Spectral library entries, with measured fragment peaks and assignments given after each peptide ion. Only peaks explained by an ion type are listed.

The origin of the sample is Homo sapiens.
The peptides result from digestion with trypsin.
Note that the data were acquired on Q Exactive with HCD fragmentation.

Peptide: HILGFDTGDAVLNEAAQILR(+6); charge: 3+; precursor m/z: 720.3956
m/z 920.528 (1.00) [y8+];
m/z 1027.487 (0.83) [b10+];
m/z 677.441 (0.73) [y6+];
m/z 1033.613 (0.67) [y9+];
m/z 606.405 (0.53) [y5+];
m/z 956.451 (0.50) [b9+];
m/z 1126.557 (0.45) [b11+];
m/z 806.485 (0.42) [y7+];
m/z 181.140 (0.32) [y1+];
m/z 683.353 (0.25) [b6+];
m/z 251.151 (0.22) [b2+];
m/z 1016.587 (0.22) [y9-NH3+];
m/z 223.156 (0.22) [a2+];
m/z 535.367 (0.22) [y4+];
m/z 244.093 (0.21) [int NE];
m/z 294.224 (0.20) [y2+];
m/z 407.309 (0.18) [y3+];
m/z 568.326 (0.16) [b5+];
m/z 469.723 (0.15) [b9-H2O++];
m/z 514.246 (0.15) [b10++];
m/z 903.501 (0.14) [y8-NH3+];
m/z 228.135 (0.14) [int LN];
m/z 110.072 (0.14) [imm. H];
m/z 274.104 (0.12) [int DTG];
m/z 120.081 (0.11) [imm. F];
m/z 364.235 (0.10) [b3+];
m/z 1132.682 (0.09) [y10+];
m/z 478.730 (0.09) [b9++];
m/z 346.224 (0.09) [b3-H2O+];
m/z 1240.641 (0.09) [b12+ 13C];
m/z 357.178 (0.09) [int LNE];
m/z 1239.641 (0.09) [b12+];
m/z 412.211 (0.08) [b8-H2O++];
m/z 784.395 (0.08) [b7+];
m/z 999.489 (0.08) [a10+];
m/z 226.083 (0.07) [int NE-H2O];
m/z 315.131 (0.07) [int NEA];
m/z 788.478 (0.06) [y7-H2O+]
Posterior probability: 0.99

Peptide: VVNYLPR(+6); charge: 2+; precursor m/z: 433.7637
m/z 668.382 (1.00) [y5+];
m/z 171.149 (0.66) [a2+];
m/z 136.076 (0.35) [imm. Y];
m/z 554.339 (0.22) [y4+];
m/z 199.145 (0.18) [b2+];
m/z 278.193 (0.17) [y2+];
m/z 181.140 (0.14) [y1+];
m/z 261.167 (0.14) [y2-NH3+];
m/z 767.451 (0.11) [y6+];
m/z 651.358 (0.08) [y5-NH3+]
Posterior probability: 0.99